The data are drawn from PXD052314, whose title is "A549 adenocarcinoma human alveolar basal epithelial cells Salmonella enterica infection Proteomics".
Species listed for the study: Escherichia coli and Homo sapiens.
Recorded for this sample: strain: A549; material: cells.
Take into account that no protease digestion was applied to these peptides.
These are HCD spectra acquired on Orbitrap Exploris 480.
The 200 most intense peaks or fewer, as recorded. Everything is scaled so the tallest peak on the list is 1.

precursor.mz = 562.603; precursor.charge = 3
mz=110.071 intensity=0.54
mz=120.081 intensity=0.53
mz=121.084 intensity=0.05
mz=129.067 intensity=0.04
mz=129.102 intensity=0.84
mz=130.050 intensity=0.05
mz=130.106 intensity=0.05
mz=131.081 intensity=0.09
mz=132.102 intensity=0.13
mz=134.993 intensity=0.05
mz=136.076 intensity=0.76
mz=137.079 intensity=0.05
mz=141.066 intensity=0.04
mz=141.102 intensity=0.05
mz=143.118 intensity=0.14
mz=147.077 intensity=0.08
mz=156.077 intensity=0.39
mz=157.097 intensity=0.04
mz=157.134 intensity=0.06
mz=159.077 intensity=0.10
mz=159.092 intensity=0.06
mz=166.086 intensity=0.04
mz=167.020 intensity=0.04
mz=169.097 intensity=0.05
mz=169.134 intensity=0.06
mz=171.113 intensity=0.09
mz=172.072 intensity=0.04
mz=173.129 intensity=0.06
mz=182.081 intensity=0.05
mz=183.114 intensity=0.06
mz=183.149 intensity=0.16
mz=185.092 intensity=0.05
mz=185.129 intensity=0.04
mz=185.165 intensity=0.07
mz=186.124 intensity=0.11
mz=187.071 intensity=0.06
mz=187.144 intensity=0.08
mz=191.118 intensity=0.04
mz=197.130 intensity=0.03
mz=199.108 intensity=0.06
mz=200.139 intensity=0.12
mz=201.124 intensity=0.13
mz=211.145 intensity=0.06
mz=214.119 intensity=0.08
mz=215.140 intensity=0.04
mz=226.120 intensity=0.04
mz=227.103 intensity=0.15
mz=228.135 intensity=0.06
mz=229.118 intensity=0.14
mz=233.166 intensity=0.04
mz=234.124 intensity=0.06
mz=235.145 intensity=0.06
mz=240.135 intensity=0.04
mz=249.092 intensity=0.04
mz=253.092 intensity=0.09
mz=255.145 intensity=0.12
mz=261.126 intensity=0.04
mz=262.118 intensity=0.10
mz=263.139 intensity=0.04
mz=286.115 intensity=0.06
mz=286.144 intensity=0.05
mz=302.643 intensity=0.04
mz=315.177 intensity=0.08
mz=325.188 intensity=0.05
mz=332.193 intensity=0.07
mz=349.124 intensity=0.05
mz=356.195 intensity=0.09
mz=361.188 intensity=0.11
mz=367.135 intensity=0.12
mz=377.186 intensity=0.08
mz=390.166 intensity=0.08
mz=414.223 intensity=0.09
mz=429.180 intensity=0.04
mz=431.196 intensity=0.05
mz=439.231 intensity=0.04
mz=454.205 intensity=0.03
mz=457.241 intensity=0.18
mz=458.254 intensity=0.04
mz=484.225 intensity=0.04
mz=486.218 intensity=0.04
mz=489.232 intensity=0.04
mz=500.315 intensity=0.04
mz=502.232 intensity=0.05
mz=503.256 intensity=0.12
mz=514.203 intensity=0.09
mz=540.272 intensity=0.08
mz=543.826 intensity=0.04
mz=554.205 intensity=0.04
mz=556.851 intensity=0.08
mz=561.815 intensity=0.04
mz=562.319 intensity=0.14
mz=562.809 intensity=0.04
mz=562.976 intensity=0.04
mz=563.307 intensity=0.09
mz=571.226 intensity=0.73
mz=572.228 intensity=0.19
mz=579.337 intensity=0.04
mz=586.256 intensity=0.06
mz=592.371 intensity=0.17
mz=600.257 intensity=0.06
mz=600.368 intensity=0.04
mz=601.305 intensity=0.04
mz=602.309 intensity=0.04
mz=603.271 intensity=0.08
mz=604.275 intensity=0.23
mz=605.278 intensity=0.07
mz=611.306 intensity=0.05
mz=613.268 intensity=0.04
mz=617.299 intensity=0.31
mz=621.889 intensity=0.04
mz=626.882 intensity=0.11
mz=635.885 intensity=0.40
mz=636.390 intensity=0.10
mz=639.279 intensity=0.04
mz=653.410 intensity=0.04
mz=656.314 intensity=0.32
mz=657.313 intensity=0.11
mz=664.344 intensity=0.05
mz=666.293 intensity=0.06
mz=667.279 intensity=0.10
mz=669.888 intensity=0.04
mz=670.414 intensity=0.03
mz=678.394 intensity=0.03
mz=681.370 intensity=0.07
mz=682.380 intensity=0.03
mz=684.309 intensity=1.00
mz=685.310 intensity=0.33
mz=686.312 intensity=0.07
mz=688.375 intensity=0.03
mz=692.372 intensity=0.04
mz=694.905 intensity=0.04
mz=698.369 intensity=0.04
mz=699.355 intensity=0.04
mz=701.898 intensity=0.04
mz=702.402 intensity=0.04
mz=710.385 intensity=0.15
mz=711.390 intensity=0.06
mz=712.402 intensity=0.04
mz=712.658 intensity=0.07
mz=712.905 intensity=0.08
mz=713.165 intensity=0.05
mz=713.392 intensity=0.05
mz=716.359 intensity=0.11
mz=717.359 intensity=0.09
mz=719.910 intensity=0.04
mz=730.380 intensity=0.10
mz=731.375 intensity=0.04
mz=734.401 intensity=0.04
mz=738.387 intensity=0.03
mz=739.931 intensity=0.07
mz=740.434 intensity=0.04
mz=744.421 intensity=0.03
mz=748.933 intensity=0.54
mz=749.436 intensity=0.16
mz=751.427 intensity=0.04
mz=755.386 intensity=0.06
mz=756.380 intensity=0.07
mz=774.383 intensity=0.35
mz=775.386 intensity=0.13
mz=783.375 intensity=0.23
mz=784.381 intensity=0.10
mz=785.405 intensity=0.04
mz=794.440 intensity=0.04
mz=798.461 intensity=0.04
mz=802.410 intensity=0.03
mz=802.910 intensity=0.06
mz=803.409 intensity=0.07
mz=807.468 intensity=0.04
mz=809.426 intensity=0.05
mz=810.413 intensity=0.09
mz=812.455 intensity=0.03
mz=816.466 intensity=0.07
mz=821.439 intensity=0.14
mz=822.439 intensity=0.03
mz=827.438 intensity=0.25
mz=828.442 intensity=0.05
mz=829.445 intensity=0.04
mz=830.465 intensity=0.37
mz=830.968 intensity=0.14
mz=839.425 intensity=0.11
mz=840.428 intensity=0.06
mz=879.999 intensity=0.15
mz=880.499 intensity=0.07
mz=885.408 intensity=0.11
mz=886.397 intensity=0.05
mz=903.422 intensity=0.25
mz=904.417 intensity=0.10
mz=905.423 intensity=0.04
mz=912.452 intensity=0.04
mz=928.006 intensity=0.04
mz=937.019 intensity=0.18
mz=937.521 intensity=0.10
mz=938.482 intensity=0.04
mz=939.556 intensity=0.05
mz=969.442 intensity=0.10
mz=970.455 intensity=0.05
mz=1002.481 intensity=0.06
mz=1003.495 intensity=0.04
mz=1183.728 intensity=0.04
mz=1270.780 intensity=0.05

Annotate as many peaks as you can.
* 110.071 = immonium H
* 120.081 = immonium F
* 121.084 = immonium F 13C
* 156.077 = y1
* 249.092 = b4-NH3(2+)
* 253.092 = b2
* 255.145 = y2
* 286.115 = b5(2+)
* 302.643 = y5(2+)
* 349.124 = b3-H2O
* 356.195 = y3
* 367.135 = b3
* 439.231 = y4-H2O
* 457.241 = y4
* 514.203 = b4
* 554.205 = b5-NH3
* 571.226 = b5
* 572.228 = b5 13C
* 586.256 = y5-H2O
* 604.275 = y5
* 605.278 = y5 13C
* 656.314 = a6
* 657.313 = a6 13C
* 666.293 = b6-H2O
* 667.279 = b6-NH3
* 684.309 = b6
* 685.310 = b6 13C
* 686.312 = b6 13C2
* 699.355 = y6-H2O
* 710.385 = y7-CH4SO
* 711.390 = y7-CH4SO 13C
* 755.386 = a7
* 756.380 = y7-H2O
* 774.383 = y7
* 775.386 = y7 13C
* 783.375 = b7
* 784.381 = b7 13C
* 839.425 = y8-CH4SO
* 840.428 = y8-CH4SO 13C
* 885.408 = y8-H2O
* 903.422 = y8
* 969.442 = b9
* 1002.481 = y9

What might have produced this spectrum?
HDNFGIVEGLM(ox)TTVH (prob. 99%)

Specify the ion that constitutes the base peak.
The peak at m/z 684.309 is the ion b6, which here means the first 6 residues (HDNFGI), charge 1+.

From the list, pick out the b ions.
b2, b3, b4, b5, b6, b7 and b9.

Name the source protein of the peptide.
Glyceraldehyde-3-phosphate dehydrogenase (GAPDH, P04406, Homo sapiens), residues 165 to 179.

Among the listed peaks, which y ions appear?
y1, y2, y3, y4, y5, y7, y8 and y9.